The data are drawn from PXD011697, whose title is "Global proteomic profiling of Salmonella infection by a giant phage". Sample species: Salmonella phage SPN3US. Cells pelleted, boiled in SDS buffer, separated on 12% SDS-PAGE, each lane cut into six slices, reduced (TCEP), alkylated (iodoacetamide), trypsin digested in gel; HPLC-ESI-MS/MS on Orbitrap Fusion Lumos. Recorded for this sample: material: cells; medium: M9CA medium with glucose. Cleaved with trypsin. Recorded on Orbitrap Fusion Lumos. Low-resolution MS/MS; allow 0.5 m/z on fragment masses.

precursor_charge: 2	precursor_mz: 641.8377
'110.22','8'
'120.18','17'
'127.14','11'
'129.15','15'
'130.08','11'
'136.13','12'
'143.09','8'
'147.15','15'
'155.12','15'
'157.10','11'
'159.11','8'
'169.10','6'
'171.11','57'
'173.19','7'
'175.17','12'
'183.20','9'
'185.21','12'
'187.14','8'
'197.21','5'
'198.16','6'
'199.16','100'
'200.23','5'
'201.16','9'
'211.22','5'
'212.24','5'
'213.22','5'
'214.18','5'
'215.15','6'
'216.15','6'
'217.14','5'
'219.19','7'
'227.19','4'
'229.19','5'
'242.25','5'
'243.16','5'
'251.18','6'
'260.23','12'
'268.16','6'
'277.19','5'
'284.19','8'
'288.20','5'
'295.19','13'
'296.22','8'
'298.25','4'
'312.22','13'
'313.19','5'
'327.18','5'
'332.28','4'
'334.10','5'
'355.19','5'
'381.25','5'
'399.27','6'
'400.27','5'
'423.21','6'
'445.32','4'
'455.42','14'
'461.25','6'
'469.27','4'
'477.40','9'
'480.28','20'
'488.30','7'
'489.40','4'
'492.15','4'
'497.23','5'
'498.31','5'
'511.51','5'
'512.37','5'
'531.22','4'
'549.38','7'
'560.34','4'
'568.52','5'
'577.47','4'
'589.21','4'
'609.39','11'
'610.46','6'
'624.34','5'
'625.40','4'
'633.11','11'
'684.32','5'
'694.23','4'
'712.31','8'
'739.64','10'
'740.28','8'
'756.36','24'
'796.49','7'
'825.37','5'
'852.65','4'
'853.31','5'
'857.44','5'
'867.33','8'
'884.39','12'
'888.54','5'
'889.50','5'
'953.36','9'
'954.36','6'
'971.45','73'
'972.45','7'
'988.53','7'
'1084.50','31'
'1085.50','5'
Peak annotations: y1+ at 147.15, y2+ at 260.23, y3+ at 423.21, y4+ at 480.28, y5+ at 609.39, y6+ at 756.36, y7+ at 884.39, y8+ at 971.45, y9+ at 1084.50, b2+ at 199.16, b3+ at 312.22, b4+ at 399.27, y1-H2O+ at 129.15, y8-H2O++ at 477.40, b3-NH3+ at 295.19, b4-H2O+ at 381.25, a2+ at 171.11, a3+ at 284.19, precursor-H2O++ at 633.11, imm F at 120.18, imm Y at 136.13, y5+ 13C at 610.46, y8+ 13C at 972.45, y9+ 13C at 1085.50
Best candidate: [+26.0157]-TAISQFEGYIK
Confidence in the match: 85%
Theoretical neutral mass: 1281.6605 Da | Error: +0.3 ppm | Bonds covered: 9 of 10 | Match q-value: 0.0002 | Order taken from the database: T1-A2